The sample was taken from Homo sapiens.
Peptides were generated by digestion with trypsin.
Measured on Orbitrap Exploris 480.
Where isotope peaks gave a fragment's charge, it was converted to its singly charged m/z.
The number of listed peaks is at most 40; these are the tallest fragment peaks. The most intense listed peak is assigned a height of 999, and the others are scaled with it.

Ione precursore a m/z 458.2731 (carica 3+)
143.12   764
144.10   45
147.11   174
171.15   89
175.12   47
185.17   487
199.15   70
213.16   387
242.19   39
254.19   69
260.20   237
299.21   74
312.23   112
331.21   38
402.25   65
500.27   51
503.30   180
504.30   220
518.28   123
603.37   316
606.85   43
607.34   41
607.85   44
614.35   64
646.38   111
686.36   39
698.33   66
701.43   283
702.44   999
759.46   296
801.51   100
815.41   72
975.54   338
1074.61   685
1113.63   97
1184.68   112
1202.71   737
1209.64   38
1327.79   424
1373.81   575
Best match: LK[Carbamidomethyl]VSELKEELK
Est. probability: 0.55
Other candidates: [Carbamidomethyl]-LKVSELKEELK - 0.30
Protein match: Heterogeneous nuclear ribonucleoprotein U (HNRNPU, Q00839)
Protein positions: 11-21
Explained peaks for the leading candidate:
y9 1074.61
y8 975.54
y6 759.46
y2 260.20
y1 147.11
y4 518.28
y5 646.38
b9 1113.63
b2 299.21
b5 614.35
y4-H2O 500.27
y2-H2O 242.19